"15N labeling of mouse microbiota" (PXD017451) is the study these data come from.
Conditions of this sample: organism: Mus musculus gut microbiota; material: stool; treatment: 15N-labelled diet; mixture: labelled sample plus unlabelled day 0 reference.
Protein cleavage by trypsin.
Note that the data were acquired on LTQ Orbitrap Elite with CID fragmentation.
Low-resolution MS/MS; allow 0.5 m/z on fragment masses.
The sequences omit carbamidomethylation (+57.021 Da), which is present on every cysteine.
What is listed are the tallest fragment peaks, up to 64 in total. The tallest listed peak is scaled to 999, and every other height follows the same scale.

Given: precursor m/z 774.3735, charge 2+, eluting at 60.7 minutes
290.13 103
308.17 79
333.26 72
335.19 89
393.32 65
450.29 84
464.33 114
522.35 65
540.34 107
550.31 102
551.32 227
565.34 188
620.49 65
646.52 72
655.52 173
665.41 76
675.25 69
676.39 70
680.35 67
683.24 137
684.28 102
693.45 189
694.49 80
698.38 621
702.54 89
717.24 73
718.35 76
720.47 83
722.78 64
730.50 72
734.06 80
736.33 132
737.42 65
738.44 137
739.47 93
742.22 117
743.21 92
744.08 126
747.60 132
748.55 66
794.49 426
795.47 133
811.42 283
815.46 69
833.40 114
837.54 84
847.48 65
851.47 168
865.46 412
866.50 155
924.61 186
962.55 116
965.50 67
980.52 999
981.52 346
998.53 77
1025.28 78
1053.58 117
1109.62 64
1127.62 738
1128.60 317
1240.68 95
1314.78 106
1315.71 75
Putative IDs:
  YGSIFDATQTMVSK - near certain
Modifications: none
Calculated mass: 1546.7337 Da
Intensity explained: 60%
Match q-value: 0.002
Specificity: one end was not made by the enzyme
Order taken from the database: Y1-S3, S13-K14
Annotation: 333.26 (y(3)) | 464.33 (y(4)) | 565.34 (y(5)) | 693.45 (y(6)) | 794.49 (y(7)) | 865.46 (y(8)) | 980.52 (y(9)) | 1127.62 (y(10)) | 1240.68 (y(11)) | 308.17 (b(3)) | 683.24 (b(6)) | 1314.78 (b(12)) | 676.39 (y(6)-NH3) | 847.48 (y(8)-H2O) | 962.55 (y(9)-H2O) | 1109.62 (y(10)-H2O) | 290.13 (b(3)-H2O) | 550.31 (b(5)-H2O) | 551.32 (b(5)-NH3) | 665.41 (b(6)-H2O) | 736.33 (b(7)-H2O) | 965.50 (b(9)-H2O) | 393.32 (a(4)) | 540.34 (a(5)) | 694.49 (y(6) isotope) | 737.42 (b(7)-H2O isotope) | 795.47 (y(7) isotope) | 866.50 (y(8) isotope) | 981.52 (y(9) isotope) | 1128.60 (y(10) isotope) | 1315.71 (b(12) isotope)